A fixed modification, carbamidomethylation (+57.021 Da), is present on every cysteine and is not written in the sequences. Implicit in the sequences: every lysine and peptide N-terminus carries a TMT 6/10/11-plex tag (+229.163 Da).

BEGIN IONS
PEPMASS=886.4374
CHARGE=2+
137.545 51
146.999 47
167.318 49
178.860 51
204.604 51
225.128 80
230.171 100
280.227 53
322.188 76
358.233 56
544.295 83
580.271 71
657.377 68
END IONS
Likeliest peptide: QGELVSSFDEEFR
Conf.: highly likely, 90%
Modifications: only the fixed ones | Chemical formula: C75[13C]4H119N18[15N]O27 | Theoretical neutral mass: 1770.8627 Da | Precursor error: -1.4 ppm | Matched intensity: 54% | Backbone bonds with an ion: 5 of 12 | Protein: Protein FAM83H (FAM83H, Q6ZRV2) | Protein positions: 263-275 | Precursor neutral mass: 1770.860 Da | Residues the ladder does not order: G2-E3, V5-D9, F12-R13
Peak annotations:
230.17: tag ion
322.19: y(2)
358.23: b(1)
544.30: b(3)
580.27: y(4)
657.38: b(4)

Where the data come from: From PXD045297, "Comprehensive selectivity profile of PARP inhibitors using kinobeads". The analysed material came from Homo sapiens. Experimental condition: material: lysate mix of HEK293, K-562, HepG2 cells and placenta; method: kinobeads pull-down, TMT labelled. Digestion enzyme: trypsin.